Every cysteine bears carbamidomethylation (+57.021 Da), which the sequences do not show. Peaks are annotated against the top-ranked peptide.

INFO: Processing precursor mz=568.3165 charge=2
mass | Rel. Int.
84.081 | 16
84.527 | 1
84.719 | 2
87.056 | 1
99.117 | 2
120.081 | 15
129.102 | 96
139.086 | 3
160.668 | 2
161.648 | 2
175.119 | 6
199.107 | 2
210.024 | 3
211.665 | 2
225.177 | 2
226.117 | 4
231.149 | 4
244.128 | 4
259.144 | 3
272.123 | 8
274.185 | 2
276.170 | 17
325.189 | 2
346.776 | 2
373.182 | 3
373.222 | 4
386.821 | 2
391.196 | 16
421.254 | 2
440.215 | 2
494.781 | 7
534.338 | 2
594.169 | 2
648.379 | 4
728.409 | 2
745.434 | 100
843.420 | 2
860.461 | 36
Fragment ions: 175.12 -> y1 | 274.19 -> y2 | 421.25 -> y3 | 534.34 -> y4 | 648.38 -> y5 | 745.43 -> y6 | 373.22 -> y6++ | 860.46 -> y7 | 494.78 -> y8++ | 276.17 -> b2 | 391.20 -> b3 | 728.41 -> y6-NH3 | 259.14 -> b2-NH3 | 373.18 -> b3-H2O | 244.13 -> internal KD | 325.19 -> internal PNL | 440.22 -> internal DPNL | 84.08 -> imm K-NH3 | 87.06 -> imm N | 120.08 -> imm F
ID: FKDPNLFVR - almost certain
Modifications: none
Calculated monoisotopic mass: 1134.6186 Da
Error: -0.1 ppm
Intensity explained: 64%
Bond coverage: 8 of 8
Observed mass: 1134.618 Da
Order not shown by the fragments: none

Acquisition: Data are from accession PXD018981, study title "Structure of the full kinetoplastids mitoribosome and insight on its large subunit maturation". The study covers Leishmania tarentolae and Trypanosoma cruzi cruzi. Protease used: trypsin. MS used: Q Exactive.